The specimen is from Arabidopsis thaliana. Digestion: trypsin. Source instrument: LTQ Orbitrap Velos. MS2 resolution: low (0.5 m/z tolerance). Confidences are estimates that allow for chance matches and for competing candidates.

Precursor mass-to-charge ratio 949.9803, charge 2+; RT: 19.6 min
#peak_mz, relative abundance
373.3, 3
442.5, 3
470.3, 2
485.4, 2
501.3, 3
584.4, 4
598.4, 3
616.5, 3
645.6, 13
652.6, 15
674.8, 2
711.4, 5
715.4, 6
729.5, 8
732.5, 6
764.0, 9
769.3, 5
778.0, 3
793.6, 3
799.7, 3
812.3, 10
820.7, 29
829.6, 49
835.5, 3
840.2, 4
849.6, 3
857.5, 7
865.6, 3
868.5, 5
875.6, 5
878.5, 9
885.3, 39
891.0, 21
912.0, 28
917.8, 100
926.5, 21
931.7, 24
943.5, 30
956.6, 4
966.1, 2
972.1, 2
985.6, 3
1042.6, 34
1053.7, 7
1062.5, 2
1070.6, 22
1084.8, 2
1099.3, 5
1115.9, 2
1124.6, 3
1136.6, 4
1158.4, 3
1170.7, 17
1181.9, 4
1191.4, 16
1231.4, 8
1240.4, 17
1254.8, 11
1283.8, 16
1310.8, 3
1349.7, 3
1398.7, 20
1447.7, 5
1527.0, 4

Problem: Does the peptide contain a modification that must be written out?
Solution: No modifications to list.

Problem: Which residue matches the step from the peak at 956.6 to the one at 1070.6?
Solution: The residue matching the gap of 114.0 is asparagine (N), residue mass 114.0.

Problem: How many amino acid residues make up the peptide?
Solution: It contains 18 residues.

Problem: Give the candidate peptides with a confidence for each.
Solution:
- GSDIKDLQVNPSPSAQSR [confident, 99%]

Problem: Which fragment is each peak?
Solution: {"y6": 645.6, "y7": 732.5, "y8": 829.6, "y9": 943.5, "y10": 1042.6, "y11": 1170.7, "y12": 1283.8, "y13": 1398.7, "y14^2+": 764.0, "y15^2+": 820.7, "b5": 501.3, "b6": 616.5, "b7": 729.5, "b8": 857.5, "b9": 956.6, "b10": 1070.6, "b12": 1254.8, "y7-NH3": 715.4, "y9-NH3": 926.5, "b6-H2O": 598.4, "b7-H2O": 711.4, "b10-NH3": 1053.7}

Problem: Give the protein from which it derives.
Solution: Decapping 5-like protein (DCP5-L, Q9FH77), residues 96 to 113; it is shared, with other genes numbering 4.

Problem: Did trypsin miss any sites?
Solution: n = 1; after K5.